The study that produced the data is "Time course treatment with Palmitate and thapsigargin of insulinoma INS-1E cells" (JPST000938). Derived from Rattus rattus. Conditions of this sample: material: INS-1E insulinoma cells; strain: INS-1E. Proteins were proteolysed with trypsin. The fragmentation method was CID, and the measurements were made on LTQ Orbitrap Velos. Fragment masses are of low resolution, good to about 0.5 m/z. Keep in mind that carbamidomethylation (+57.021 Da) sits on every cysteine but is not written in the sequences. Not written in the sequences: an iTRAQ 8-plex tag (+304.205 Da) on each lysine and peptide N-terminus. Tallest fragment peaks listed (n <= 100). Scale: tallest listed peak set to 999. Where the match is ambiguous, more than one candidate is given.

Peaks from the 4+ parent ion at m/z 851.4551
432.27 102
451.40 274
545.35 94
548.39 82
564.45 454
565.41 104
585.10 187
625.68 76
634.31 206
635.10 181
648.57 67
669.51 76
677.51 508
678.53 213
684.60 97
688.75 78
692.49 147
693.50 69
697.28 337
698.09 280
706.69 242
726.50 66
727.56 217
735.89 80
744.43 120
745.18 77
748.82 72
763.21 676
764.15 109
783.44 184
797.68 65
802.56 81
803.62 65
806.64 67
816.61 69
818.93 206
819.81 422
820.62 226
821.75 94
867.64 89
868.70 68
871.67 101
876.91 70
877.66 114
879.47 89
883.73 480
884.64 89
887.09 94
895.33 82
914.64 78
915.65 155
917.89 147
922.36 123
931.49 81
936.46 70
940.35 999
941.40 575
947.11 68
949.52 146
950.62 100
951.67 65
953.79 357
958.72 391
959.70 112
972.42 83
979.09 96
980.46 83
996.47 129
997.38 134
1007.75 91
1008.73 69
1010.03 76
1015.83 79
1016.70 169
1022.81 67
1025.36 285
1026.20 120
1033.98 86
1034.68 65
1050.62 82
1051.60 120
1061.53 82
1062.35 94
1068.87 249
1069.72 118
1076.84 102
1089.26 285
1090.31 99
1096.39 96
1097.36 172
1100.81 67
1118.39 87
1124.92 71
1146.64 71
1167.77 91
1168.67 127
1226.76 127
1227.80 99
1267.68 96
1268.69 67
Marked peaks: y1 +K at 451.40, y2 +L at 564.45, y3 +Y at 727.56, y5 +ST at 915.65, y6 +T at 1016.70, y8 +PL at 1226.76, y12(2+) at 883.73, y13(2+) +I at 940.35, y15(2+) +GI at 1025.36, y16(2+) +S at 1068.87, y17(2+) +V at 1118.39, b2 +EN at 548.39, b3 +E at 677.51, b8 at 1168.67, b9 +V at 1267.68, b12(2+) +SGI at 763.21, b13(2+) +I at 819.81, b15(2+) +DY at 958.72, b16(2+) +N at 1015.83, b17(2+) +M[Oxidation] at 1089.26, y2 iso1 at 565.41, b3 iso1 at 678.53, y8 iso1 at 1227.80, b9 iso1 at 1268.69
Candidate: ENEPPSPLVSGIIDYNM[Oxidation]PLTSTYLK
Confidence in the match: secure
Mass error: +0.7 ppm
Intensity explained: 43%
Bonds covered: 15 of 24
Stretches of unproven order: E1-N2, P4-L8, G11-I12, D14-Y15, P18-L19, S21-T22